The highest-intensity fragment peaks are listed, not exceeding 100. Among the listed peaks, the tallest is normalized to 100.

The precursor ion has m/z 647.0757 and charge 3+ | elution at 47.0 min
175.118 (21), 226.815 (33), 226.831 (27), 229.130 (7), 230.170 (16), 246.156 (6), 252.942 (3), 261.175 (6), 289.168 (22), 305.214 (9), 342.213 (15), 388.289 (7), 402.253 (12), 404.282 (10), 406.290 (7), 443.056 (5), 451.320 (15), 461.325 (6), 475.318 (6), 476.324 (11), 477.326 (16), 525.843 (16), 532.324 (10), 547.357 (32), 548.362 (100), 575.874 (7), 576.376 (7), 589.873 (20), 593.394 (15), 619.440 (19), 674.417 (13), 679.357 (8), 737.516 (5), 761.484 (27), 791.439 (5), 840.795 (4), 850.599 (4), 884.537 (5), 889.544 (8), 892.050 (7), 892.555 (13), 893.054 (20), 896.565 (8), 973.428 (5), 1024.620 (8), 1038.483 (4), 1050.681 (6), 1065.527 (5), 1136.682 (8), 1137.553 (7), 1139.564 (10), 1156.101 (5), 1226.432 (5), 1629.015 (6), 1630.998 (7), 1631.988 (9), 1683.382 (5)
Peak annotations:
761.48,y5
589.87,b5^2+
525.84,b4^2+
451.32,y1
593.39,y3
305.21,intact tag
889.54,y6
1050.68,b4
461.33,b3^2+
737.52,b1
850.60,b2
Best match: (+304.21)-K(+304.21)LAEQPAAAK(+304.21)
Chance of being right: 99%
Mods: a TMTpro tag on the N-terminus, a TMTpro tag on K1 and a TMTpro tag on K10; Calculated mass: 1938.2084 Da; Bonds covered: 7 of 9; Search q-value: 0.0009; From protein: Uncharacterized protein (Bd3345, Q6MI31); Taxon: Bdellovibrio bacteriovorus

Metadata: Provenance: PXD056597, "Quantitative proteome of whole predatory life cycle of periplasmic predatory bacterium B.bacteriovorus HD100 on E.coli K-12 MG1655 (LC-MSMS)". The sample was obtained from Bdellovibrio bacteriovorus HD100. Experimental condition: strain: HD100 and K-12 MG1655; material: cell pellet; genotype: wild type; medium: Ca/HEPES buffer. Digestion of the proteins employed trypsin. Instrument = Orbitrap Fusion Lumos.